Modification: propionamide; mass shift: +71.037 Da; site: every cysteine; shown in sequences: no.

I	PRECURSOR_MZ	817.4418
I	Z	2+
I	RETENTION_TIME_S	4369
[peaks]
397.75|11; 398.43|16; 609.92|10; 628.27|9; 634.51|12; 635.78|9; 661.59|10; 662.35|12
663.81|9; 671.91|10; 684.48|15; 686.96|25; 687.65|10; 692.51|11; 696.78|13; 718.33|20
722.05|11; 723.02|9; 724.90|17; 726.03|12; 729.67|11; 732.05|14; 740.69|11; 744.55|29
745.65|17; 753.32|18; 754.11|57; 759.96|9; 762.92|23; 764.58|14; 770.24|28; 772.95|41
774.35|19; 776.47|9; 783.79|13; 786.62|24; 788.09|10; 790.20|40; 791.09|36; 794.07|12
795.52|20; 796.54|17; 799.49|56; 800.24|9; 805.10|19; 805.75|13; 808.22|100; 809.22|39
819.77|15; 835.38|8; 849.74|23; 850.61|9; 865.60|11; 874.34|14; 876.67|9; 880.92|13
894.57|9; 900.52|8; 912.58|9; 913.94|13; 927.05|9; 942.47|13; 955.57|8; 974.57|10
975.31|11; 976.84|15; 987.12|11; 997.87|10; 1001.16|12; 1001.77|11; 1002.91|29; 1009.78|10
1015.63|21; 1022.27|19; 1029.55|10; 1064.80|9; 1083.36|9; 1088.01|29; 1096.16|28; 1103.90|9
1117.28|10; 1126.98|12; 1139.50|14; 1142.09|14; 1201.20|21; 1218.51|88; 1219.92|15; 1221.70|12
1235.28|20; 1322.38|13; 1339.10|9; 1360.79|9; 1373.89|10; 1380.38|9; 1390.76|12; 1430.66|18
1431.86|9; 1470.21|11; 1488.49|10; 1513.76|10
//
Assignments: parent-H2O 2+ = 808.22 | y8 = 894.57 | y11 = 1218.51 | y13 = 1390.76 | b13 = 1430.66 | b13 isotope = 1431.86
Ranked matches: {"KDATPVKTFEELAGK": "95%"}
Explained intensity: 14%
Backbone bonds with an ion: 4 of 14
Source protein: Amino acid ABC transporter substrate-binding protein (CPZ25_001720, A0A4P9C3Y4)
Neutral mass: 1632.869 Da

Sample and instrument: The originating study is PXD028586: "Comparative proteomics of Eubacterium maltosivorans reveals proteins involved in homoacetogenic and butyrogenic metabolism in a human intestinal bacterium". Source species: Eubacterium maltosivorans. Conditions of this sample: material: cells; time: late exponential phase. Digestion was done with trypsin. Instrument: LTQ Orbitrap, CID. Low-resolution MS/MS; allow 0.5 m/z on fragment masses.